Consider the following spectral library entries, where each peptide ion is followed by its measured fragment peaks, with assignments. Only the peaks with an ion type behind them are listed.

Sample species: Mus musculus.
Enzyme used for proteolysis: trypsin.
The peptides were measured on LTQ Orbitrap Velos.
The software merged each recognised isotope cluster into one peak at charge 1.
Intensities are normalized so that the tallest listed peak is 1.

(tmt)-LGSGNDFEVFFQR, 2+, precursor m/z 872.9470
102.05=0.075 Imm-E
112.09=0.063 Imm-R-NH3
120.08=0.754 Imm-F
158.09=0.077 y1-NH3+
175.12=0.469 y1+
230.17=1.000 whole tag
276.13=0.072 int. FQ
277.12=0.078 int. FE
286.15=0.168 y2-NH3+
303.18=0.073 y2+
315.26=0.223 a1+
343.26=0.194 b1+
400.28=0.092 b2+
433.22=0.084 y3-NH3+
450.25=0.063 y3+
487.31=0.075 b3+
597.32=0.096 y4+
658.37=0.074 b5+
696.38=0.251 y5+
773.40=0.533 b6+
920.47=0.152 b7+
972.50=0.579 y7+
1021.52=0.118 a8+
1049.51=0.549 b8+
1148.58=0.202 b9+
1258.59=0.048 y10+
1295.65=0.084 b10+
1402.64=0.345 y12+
1744.89=0.457 precursor+
Posterior probability: 99%

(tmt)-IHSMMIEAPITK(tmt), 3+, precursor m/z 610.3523
104.05=0.073 Imm-M
141.10=0.016 int. AP-CO
169.10=0.020 int. AP
183.15=0.160 int. PI-CO
211.15=0.061 int. PI
217.14=0.025 int. MI-CO
230.17=0.059 whole tag
240.66=0.017 b2++
243.14=0.038 int. IE
245.13=0.023 int. MI
275.17=0.041 b3-H2O++
314.17=0.019 int. IEA
335.23=0.029 y4-H2O++
343.26=0.024 b1+
376.28=0.102 y1+
379.75=0.017 y5++
462.76=0.022 b6-H2O++
477.32=0.493 y2+
480.31=0.042 b2+
567.35=0.162 b3+
590.41=0.173 y3+
670.39=0.083 a4+
680.38=0.064 b4-H2O+
687.46=1.000 y4+
698.39=0.448 b4+
758.50=0.166 y5+
801.43=0.098 a5+
829.43=0.624 b5+
887.54=0.064 y6+
914.52=0.066 a6+
942.51=0.165 b6+
1000.63=0.019 y7+
1071.56=0.291 b7+
1142.59=0.137 b8+
Posterior probability: 99%

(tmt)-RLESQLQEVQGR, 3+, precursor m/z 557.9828
101.07=0.026 Imm-Q
158.09=0.011 y1-NH3+
175.12=0.026 y1+
215.11=0.010 y2-NH3+
232.14=0.018 y2+
358.22=0.010 b4++
360.20=0.016 y3+
459.27=0.043 y4+
588.31=0.058 y5+
611.37=0.020 b3-NH3+
628.40=0.016 b3+
698.41=0.011 b4-NH3+
699.34=0.030 y6-NH3+
716.37=0.085 y6+
815.49=0.018 a5+
826.46=0.028 b5-NH3+
829.46=0.029 y7+
843.49=0.047 b5+
928.58=0.024 a6+
956.58=0.026 b6+
1084.63=0.037 b7+
1213.68=0.061 b8+
1312.75=0.020 b9+
1440.79=0.012 b10+
1671.94=1.000 precursor+
Posterior probability: 99%